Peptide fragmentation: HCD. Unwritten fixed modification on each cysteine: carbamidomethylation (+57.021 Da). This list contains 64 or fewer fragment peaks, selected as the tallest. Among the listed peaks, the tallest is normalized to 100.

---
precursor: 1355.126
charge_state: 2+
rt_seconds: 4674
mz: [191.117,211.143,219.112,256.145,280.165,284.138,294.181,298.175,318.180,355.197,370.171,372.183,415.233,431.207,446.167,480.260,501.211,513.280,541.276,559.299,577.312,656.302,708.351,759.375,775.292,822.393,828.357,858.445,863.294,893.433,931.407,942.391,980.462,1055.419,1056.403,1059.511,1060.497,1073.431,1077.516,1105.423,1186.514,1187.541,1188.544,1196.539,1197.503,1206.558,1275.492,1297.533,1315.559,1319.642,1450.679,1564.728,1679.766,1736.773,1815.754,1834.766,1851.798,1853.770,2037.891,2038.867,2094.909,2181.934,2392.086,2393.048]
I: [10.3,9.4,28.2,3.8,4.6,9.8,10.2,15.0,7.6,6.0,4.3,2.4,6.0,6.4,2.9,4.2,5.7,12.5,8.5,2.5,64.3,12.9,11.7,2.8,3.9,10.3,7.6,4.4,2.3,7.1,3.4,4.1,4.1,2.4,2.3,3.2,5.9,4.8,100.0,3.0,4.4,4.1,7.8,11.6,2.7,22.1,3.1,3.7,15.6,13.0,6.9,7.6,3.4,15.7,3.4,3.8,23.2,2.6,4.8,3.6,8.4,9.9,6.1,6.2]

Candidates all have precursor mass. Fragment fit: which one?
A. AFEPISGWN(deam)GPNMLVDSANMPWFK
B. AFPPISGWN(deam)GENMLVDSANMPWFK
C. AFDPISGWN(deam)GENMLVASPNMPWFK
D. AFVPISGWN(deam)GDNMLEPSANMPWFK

D, sequence AFVPISGWN(deam)GDNMLEPSANMPWFK. In terms of matched b and y ions, the counts are 8 for A, 8 for B, 8 for C and 24 for D.

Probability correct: 0.99
Peak annotations: 294.18 = y2, 480.26 = y3, 577.31 = y4, 708.35 = y5, 822.39 = y6, 893.43 = y7, 980.46 = y8, 1077.52 = y9, 1206.56 = y10, 1319.64 = y11, 1450.68 = y12, 1564.73 = y13, 1679.77 = y14, 1736.77 = y15, 1851.80 = y16, 2037.89 = y17, 2094.91 = y18, 2181.93 = y19, 2392.09 = y21, 1196.54 = y21(2+), 219.11 = b2, 318.18 = b3, 415.23 = b4, 858.45 = b8, 559.30 = y4-H2O, 1059.51 = y9-H2O, 1060.50 = y9-NH3, 1188.54 = y10-H2O, 1834.77 = y16-NH3, 1187.54 = y21-H2O(2+), 191.12 = a2, 211.14 = int. PI, 256.15 = int. PW-CO, 280.17 = int. PIS-H2O, 284.14 = int. PW, 298.18 = int. PIS, 355.20 = int. PISG, 370.17 = int. PSAN, 431.21 = int. PWF, 446.17 = int. SGWN(deam), 501.21 = int. PSANM, 541.28 = int. PISGW, 656.30 = int. PISGWN(deam)